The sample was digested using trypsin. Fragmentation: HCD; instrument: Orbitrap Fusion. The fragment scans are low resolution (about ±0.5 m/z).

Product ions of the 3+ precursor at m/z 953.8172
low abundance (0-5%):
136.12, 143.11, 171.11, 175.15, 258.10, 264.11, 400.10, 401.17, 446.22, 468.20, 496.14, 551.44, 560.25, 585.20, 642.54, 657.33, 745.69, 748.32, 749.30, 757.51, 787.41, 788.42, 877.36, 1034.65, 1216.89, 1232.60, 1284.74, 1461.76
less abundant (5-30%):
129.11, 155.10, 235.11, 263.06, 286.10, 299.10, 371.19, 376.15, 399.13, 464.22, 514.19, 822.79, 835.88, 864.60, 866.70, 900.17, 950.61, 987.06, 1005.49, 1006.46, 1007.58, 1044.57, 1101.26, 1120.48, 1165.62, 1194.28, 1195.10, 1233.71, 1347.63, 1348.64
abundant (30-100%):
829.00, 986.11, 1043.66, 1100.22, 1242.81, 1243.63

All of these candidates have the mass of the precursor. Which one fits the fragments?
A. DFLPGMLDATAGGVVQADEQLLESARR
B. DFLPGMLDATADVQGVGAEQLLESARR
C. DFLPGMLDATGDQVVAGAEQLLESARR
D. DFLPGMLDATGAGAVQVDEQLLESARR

DFLPGMLDATAGGVVQADEQLLESARR (A). A count of matched b and y ions gives 17 for A, 15 for B, 14 for C and 15 for D.

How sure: secure
Interpreted peaks:
175.15 y1
551.44 y9^2+
835.88 y15^2+
864.60 y16^2+
900.17 y17^2+
950.61 y18^2+
986.11 y19^2+
1043.66 y20^2+
1100.22 y21^2+
1165.62 y22^2+
1194.28 y23^2+
1242.81 y24^2+
829.00 y24^3+
866.70 y25^3+
263.06 b2
376.15 b3
1034.65 y20-18^2+
1233.71 y24-18^2+
235.11 a2